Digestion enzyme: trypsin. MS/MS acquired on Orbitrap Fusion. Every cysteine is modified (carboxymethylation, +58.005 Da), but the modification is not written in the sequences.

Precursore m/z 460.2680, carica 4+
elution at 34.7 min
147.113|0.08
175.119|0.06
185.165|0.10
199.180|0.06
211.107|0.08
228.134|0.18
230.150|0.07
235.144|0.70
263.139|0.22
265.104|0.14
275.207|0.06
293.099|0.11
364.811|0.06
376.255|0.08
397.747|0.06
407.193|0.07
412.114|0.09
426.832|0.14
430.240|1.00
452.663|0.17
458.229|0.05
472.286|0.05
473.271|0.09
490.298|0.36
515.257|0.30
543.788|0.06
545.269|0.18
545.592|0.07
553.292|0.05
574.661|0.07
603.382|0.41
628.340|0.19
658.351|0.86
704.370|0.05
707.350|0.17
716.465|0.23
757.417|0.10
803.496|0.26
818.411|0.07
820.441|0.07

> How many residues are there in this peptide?
Peptide length = 16 residues.

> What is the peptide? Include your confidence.
  VQLLHTQNTSLINTKK: firm, 99%

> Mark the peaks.
- y1, 147.11
- b2-NH3, 211.11
- b2, 228.13
- y2, 275.21
- y3, 376.26
- y4-H2O, 472.29
- y4-NH3, 473.27
- y4, 490.30
- y5, 603.38
- y6, 716.47
- y7, 803.50

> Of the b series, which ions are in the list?
b2.

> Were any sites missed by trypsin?
Yes, 1: after K15.

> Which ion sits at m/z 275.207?
Peak m/z 275.207 -> y2: the last 2 residues (KK), charge 1+.

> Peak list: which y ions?
y1, y2, y3, y4, y5, y6 and y7.